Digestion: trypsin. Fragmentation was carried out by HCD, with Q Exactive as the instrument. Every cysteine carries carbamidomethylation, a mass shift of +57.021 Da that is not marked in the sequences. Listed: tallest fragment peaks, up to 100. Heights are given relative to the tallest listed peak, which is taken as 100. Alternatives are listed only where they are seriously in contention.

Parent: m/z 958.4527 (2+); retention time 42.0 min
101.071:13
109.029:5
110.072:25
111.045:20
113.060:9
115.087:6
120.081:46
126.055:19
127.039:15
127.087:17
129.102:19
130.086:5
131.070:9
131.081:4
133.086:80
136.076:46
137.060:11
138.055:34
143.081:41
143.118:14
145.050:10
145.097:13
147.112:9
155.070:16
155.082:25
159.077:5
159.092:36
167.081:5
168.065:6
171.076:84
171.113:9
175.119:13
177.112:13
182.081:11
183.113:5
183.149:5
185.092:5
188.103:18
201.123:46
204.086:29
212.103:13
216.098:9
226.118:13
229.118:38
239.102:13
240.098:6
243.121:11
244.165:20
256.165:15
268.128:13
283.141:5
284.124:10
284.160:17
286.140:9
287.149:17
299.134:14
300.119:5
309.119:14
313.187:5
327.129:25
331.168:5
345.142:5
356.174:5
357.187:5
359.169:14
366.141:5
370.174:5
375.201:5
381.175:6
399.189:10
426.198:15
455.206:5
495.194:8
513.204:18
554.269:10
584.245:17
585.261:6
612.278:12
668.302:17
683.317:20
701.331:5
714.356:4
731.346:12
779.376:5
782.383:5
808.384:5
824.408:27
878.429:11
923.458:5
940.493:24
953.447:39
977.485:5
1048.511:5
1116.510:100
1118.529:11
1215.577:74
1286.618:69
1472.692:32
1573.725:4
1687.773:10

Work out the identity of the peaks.
y1 182.081, y2 239.102, y6 668.302, y7 824.408, y8 953.447, y9 1116.510, y10 1215.577, y11 1286.618, y12 1472.692, y13 1573.725, y15 1687.773, b2 229.118, b3 286.140, b7 701.331, b3-H2O 268.128, b5-H2O 426.198, b6-H2O 612.278, b7-H2O 683.317, b8-H2O 782.383, a2 201.123, internal GT-CO 131.081, internal AV-CO 143.118, internal GT 159.077, internal AV 171.113, internal PN 212.103, internal GGT 216.098, internal EGGT 345.142, internal TWA 359.169, imm(F) 120.081, imm(Y) 136.076, imm(W) 159.092

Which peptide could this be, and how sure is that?
VEGGTWAVYERPNFAGY (very high, 99%)